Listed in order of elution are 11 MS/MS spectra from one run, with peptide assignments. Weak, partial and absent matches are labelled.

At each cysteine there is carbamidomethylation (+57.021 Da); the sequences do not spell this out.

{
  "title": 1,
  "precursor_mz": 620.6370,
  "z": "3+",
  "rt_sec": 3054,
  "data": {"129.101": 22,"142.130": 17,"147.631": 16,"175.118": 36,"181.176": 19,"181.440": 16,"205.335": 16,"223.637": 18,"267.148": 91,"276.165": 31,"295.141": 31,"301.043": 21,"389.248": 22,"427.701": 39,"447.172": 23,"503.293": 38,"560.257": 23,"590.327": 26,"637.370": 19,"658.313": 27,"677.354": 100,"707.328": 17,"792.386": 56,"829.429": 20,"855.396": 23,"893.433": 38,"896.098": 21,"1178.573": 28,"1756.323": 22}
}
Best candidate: FFLHHGDLTDSSNLTR (confident)
Cleavages seen: 12 of 15
Annotated peaks:
m/z 175.12: y(1)
m/z 267.15: a(2)
m/z 276.17: y(2)
m/z 295.14: b(2)
m/z 389.25: y(3)
m/z 427.70: b(7)++
m/z 447.17: int(HHGD)
m/z 503.29: y(4)
m/z 590.33: y(5)
m/z 658.31: y(12)++
m/z 677.35: y(6)
m/z 792.39: y(7)
m/z 893.43: y(8)
m/z 1178.57: y(11)

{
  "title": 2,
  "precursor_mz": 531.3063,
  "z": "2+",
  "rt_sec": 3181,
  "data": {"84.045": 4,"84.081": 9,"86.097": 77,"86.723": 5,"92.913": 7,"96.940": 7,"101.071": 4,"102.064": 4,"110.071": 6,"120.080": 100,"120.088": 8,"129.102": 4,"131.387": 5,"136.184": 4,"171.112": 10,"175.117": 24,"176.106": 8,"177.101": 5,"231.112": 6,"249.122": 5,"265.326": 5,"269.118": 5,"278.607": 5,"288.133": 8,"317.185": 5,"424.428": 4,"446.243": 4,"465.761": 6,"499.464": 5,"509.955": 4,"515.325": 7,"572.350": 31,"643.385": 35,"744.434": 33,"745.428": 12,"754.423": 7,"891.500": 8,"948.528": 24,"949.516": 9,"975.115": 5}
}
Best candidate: LGFTAGQLVR (confident)
Cleavages seen: 7 of 9
Annotated peaks:
m/z 84.05: Imm-Q-NH3
m/z 86.10: Imm-L/I
m/z 101.07: Imm-Q
m/z 120.08: Imm-F
m/z 171.11: b(2)
m/z 175.12: y(1)
m/z 231.11: int(FT-H2O)
m/z 249.12: int(FT)
m/z 465.76: y(9)-H2O++
m/z 515.33: y(4)
m/z 572.35: y(5)
m/z 643.39: y(6)
m/z 744.43: y(7)
m/z 891.50: y(8)
m/z 948.53: y(9)

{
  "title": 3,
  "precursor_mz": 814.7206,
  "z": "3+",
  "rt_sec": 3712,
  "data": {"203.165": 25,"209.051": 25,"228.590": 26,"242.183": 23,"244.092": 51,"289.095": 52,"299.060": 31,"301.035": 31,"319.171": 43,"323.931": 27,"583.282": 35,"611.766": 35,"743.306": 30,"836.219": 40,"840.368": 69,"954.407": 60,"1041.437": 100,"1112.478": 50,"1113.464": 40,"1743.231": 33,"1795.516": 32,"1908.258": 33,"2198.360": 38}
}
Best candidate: LKTMLVDQICQASGGPCTYSGR (fairly confident)
Cleavages seen: 8 of 21
Annotated peaks:
m/z 242.18: b(2)
m/z 244.09: int(DQ)
m/z 289.10: int(CQ)
m/z 319.17: y(3)
m/z 583.28: y(5)
m/z 611.77: y(12)-H2O++
m/z 743.31: y(6)
m/z 840.37: y(7)
m/z 954.41: y(9)
m/z 1041.44: y(10)
m/z 1112.48: y(11)

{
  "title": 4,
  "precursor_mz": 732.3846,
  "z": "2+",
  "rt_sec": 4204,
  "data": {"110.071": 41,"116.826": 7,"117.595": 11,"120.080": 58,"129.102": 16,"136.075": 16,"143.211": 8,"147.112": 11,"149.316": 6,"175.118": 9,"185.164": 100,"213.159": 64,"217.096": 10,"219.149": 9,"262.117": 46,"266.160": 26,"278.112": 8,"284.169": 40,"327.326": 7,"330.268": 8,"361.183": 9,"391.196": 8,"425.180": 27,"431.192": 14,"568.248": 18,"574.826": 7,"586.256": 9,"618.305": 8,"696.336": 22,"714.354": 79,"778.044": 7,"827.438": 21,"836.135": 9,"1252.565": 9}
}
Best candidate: IVFNYIPFADHK (fairly confident)
Cleavages seen: 5 of 11
Annotated peaks:
m/z 110.07: Imm-H
m/z 120.08: Imm-F
m/z 129.10: y(1)-H2O
m/z 136.08: Imm-Y
m/z 147.11: y(1)
m/z 185.16: a(2)
m/z 213.16: b(2)
m/z 262.12: int(FN)
m/z 266.16: y(2)-H2O
m/z 278.11: int(NY)
m/z 284.17: y(2)
m/z 361.18: int(VFN)
m/z 391.20: int(NYI)
m/z 425.18: int(FNY)
m/z 431.19: int(PFAD)
m/z 568.25: int(PFADH)
m/z 714.35: y(6)
m/z 827.44: y(7)

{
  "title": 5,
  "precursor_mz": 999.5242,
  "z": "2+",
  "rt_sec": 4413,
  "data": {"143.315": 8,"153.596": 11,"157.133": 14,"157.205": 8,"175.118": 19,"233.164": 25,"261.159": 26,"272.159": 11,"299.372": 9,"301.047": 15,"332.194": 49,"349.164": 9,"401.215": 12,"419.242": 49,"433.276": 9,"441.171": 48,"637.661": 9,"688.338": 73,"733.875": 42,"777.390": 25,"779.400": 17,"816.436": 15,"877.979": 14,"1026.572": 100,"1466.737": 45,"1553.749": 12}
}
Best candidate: FLALSPGGGGDPLKPGDMIR (fairly confident)
Cleavages seen: 9 of 19
Annotated peaks:
m/z 175.12: y(1)
m/z 233.16: a(2)
m/z 261.16: b(2)
m/z 272.16: int(ALS)
m/z 332.19: b(3)
m/z 419.24: y(3)
m/z 441.17: int(PGGGGD)
m/z 688.34: y(6)
m/z 733.88: y(15)++
m/z 777.39: y(16)++
m/z 816.44: y(7)
m/z 1026.57: y(9)
m/z 1466.74: y(15)

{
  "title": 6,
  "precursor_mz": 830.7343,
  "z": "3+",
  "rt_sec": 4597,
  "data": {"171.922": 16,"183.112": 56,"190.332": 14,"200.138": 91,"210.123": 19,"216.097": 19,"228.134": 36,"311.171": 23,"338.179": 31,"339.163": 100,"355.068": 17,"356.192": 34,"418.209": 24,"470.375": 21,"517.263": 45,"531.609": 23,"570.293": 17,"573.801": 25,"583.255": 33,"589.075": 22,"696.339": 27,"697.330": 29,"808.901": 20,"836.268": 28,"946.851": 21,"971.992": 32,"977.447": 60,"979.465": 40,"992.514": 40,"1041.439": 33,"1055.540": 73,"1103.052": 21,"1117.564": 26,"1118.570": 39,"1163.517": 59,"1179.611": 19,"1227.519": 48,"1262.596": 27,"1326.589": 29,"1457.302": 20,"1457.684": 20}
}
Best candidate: QVQLPQGYHLVWGGSFENM(ox)QR (fairly confident)
Cleavages seen: 5 of 20
Annotated peaks:
m/z 200.14: a(2)
m/z 210.12: b(2)-H2O
m/z 228.13: b(2)
m/z 338.18: b(3)-H2O
m/z 339.16: b(3)-NH3
m/z 356.19: b(3)
m/z 517.26: b(9)-H2O++
m/z 573.80: b(10)-H2O++
m/z 977.45: y(9)-CH4SO
m/z 1041.44: y(9)
m/z 1163.52: y(10)-CH4SO
m/z 1227.52: y(10)
m/z 1262.60: y(11)-CH4SO
m/z 1326.59: y(11)

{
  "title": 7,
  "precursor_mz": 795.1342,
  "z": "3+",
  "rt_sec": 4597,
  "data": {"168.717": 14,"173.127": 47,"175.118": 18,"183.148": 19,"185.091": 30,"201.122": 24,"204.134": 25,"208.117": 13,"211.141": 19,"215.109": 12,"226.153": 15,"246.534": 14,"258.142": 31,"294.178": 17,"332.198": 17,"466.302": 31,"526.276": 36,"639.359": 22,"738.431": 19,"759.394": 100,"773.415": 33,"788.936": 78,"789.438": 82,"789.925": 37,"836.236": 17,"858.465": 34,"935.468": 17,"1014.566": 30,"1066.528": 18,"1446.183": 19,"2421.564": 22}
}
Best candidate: TVGILIPLPPKPAEALPTAATQGK (fairly confident)
Cleavages seen: 6 of 23
Annotated peaks:
m/z 173.13: a(2)
m/z 201.12: b(2)
m/z 204.13: y(2)
m/z 208.12: y(4)-H2O++
m/z 258.14: b(3)
m/z 332.20: y(3)
m/z 466.30: b(5)-H2O
m/z 773.42: y(8)
m/z 788.94: y(16)++
m/z 789.44: y(16)++ iso1
Probably mixed in: AFHAVIVTNEVGMGVVPETSLGR, 3+, precursor 795.08. Ions: y(1) 175.12, b(5) 526.28, b(6) 639.36, b(7) 738.43, y(7) 759.39, y(8) 858.47

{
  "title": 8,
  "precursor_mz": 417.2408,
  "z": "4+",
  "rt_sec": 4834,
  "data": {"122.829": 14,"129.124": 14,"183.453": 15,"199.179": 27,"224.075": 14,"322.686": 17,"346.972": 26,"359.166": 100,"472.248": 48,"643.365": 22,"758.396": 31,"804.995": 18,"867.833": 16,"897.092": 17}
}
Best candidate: RSDIPLLIDHFLAR (fairly confident)
Cleavages seen: 4 of 13
Annotated peaks:
m/z 359.17: b(3)
m/z 472.25: b(4)
m/z 643.37: y(5)
m/z 758.40: y(6)

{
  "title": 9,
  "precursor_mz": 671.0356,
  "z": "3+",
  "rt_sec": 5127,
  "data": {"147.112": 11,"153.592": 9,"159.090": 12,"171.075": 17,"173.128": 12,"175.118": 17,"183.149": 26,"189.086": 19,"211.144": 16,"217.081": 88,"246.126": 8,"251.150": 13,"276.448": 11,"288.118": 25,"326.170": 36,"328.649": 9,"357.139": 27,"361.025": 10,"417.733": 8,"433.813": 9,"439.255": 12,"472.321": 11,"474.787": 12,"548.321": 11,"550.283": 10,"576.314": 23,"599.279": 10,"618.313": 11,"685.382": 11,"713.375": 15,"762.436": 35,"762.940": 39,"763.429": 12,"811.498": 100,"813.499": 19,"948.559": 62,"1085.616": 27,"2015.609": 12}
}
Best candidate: TDASLPIDLHHPLEALLR (fairly confident)
Cleavages seen: 8 of 17
Annotated peaks:
m/z 175.12: y(1)
m/z 183.15: int(LP-CO)
m/z 189.09: a(2)
m/z 211.14: int(LP)
m/z 217.08: b(2)
m/z 251.15: int(LH)
m/z 288.12: b(3)
m/z 326.17: int(PID)
m/z 357.14: b(4)-H2O
m/z 439.26: int(LPID)
m/z 472.32: y(4)
m/z 474.79: y(8)++
m/z 576.31: int(PIDLH)
m/z 762.44: y(13)++
m/z 762.94: y(13)++ iso1
m/z 811.50: y(7)
m/z 948.56: y(8)
m/z 1085.62: y(9)

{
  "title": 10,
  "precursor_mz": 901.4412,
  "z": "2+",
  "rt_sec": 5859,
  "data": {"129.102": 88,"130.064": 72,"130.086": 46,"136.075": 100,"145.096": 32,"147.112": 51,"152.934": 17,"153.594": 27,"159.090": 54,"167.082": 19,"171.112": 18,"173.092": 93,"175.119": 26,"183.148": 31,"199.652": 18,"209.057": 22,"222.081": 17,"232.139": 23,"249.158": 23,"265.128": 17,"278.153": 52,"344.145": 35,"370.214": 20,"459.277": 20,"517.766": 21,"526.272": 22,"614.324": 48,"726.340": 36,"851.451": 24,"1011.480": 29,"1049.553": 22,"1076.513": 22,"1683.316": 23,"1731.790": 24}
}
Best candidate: TAVEDFKWVAETFMK (fairly confident)
Cleavages seen: 6 of 14
Annotated peaks:
m/z 129.10: y(1)-H2O
m/z 130.09: y(1)-NH3
m/z 145.10: a(2)
m/z 147.11: y(1)
m/z 159.09: Imm-W
m/z 173.09: b(2)
m/z 278.15: y(2)
m/z 344.15: int(VED)
m/z 526.27: y(4)
m/z 726.34: y(6)
m/z 1011.48: y(8)

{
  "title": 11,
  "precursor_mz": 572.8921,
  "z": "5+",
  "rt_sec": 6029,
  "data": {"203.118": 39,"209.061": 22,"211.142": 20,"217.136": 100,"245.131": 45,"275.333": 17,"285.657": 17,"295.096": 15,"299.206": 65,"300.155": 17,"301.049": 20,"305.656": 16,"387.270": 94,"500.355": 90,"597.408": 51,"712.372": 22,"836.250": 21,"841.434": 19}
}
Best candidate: IMVDENMHDIDFLKQFTDAPILVR (tentative)
Annotated peaks:
m/z 211.14: int(PI)
m/z 217.14: a(2)
m/z 245.13: b(2)
m/z 299.21: y(5)++
m/z 387.27: y(3)
m/z 500.36: y(4)
m/z 597.41: y(5)

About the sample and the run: The sample material stems from Nitrospira moscoviensis. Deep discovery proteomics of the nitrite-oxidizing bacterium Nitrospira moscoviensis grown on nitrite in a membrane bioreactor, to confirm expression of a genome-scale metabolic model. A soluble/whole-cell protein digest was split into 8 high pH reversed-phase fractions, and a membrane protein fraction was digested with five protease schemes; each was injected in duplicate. Sample details: run type: fraction series; strain: M-1; genome: NZ_CP011801.1; material: cells; medium: NOB mineral salts medium with nitrite; setting: membrane bioreactor, steady state; extract: soluble protein fraction, high pH reversed-phase fractionated; fraction: high pH fraction 7. The digesting enzyme was trypsin. Spectra were acquired on Q Exactive.